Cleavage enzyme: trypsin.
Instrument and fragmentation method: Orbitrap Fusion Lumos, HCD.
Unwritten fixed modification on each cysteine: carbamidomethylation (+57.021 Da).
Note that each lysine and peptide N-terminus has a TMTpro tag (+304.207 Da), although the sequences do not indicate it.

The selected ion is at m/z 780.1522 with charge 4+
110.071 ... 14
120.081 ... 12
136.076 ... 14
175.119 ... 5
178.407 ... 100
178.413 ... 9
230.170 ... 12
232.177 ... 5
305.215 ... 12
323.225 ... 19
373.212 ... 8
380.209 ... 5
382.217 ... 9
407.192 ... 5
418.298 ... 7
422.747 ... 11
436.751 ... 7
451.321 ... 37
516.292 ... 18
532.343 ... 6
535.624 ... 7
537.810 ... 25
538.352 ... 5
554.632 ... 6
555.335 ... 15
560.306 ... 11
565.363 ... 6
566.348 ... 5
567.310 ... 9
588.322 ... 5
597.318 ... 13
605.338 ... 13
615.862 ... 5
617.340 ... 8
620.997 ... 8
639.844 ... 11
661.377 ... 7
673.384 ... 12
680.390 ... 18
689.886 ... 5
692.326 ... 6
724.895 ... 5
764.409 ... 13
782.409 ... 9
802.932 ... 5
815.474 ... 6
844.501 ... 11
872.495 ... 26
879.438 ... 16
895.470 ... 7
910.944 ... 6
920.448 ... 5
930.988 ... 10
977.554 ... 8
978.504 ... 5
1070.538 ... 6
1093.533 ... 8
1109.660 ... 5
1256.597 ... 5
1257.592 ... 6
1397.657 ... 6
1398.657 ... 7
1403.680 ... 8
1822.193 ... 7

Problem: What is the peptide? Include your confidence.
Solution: YHPGLPPPDVADM[Oxidation]EFGPPTVNDK (0.95)

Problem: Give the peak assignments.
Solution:
  451.321 y1
  872.495 b5
  537.810 y7(2+)
  680.390 y3
  110.071 immonium H
  136.076 immonium Y
  605.338 b2
  120.081 immonium F
  305.215 intact tag
  844.501 a5
  639.844 b9(2+)
  782.409 b12(2+)
  977.554 y6
  436.751 b5(2+)
  407.192 int(PPPD)
  724.895 b11(2+)
  920.448 b14(2+)
  380.209 b4(2+)
  566.348 y2

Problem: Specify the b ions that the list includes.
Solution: b2, b4, b5, b9, b11, b12 and b14.

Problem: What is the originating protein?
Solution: Multiple inositol polyphosphate phosphatase 1 (MINPP1, Q9UNW1), residues 202 to 224.

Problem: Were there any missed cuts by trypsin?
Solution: Count: 0.